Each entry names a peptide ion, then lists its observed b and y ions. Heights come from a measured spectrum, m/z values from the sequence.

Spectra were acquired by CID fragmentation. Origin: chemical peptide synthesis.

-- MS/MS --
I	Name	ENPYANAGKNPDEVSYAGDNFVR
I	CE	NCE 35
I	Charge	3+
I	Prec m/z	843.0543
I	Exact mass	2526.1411
# m/z,intensidad,asignación
1499.68,1,b14
1400.61,1,b13
1371.62,1,y12
1271.57,2,b12
1256.59,4,y11
1177.02,17,b22^2+
1142.54,25,y21^2+
1127.55,17,y10
1059.49,6,b10
1053.95,5,b20^2+
1028.48,53,y9
1012.48,9,y19^2+
996.93,5,b19^2+
976.96,14,y18^2+
945.44,4,b9
941.45,36,y8
939.42,10,b18^2+
919.94,7,y17^2+
910.91,63,b17^2+
884.42,12,y16^2+
875.39,21,b16^2+
855.91,2,y15^2+
817.35,6,b8
793.86,26,b15^2+
791.86,5,y14^2+
778.38,74,y7
760.33,7,b7
750.34,34,b14^2+
734.84,11,y13^2+
707.35,100,y6
700.81,12,b13^2+
689.29,6,b6
686.31,2,y12^2+
650.33,15,y5
636.29,3,b12^2+
628.80,3,y11^2+
575.25,4,b5
535.30,8,y4
514.74,3,y9^2+
504.21,2,b4
471.23,2,y8^2+
421.26,3,y3
274.19,2,y2

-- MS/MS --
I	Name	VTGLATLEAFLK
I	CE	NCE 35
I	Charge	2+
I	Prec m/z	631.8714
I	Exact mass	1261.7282
# m/z,intensidad,asignación
1163.67,4,y11
1116.63,12,b11
1062.62,58,y10
1005.60,5,y9
1003.55,7,b10
892.51,100,y8
856.48,10,b9
821.48,97,y7
785.44,14,b8
720.43,28,y6
656.40,10,b7
607.34,48,y5
582.34,25,y11^2+
543.31,12,b6
531.81,18,y10^2+
503.30,5,y9^2+
478.30,18,y4
446.76,1,y8^2+
442.27,23,b5
411.24,2,y7^2+
407.27,15,y3
371.23,23,b4
360.72,3,y6^2+
260.20,4,y2
258.14,7,b3
201.12,9,b2

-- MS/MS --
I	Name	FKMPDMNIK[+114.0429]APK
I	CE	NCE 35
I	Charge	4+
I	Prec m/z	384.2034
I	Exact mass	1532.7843
# m/z,intensidad,asignación
864.37,6,b7
784.47,1,y6
750.33,4,b6
670.42,3,y5
645.82,1,b10^2+
629.82,2,y10^2+
619.29,14,b5
610.30,7,b9^2+
564.30,20,y9^2+
557.34,26,y4
515.77,3,y8^2+
504.26,2,b4
489.23,24,b8^2+
463.23,18,b11^3+
462.91,10,y11^3+
458.26,20,y7^2+
432.69,28,b7^2+
430.88,44,b10^3+
420.21,6,y10^3+
407.21,100,b3
392.74,5,y6^2+
376.53,8,y9^3+
375.67,30,b6^2+
344.18,6,y8^3+
335.72,15,y5^2+
315.20,97,y3
310.15,28,b5^2+
305.84,12,y7^3+
279.17,15,y4^2+
276.17,17,b2
262.16,1,y6^3+
252.64,4,b4^2+
244.17,56,y2
204.11,6,b3^2+
147.11,12,y1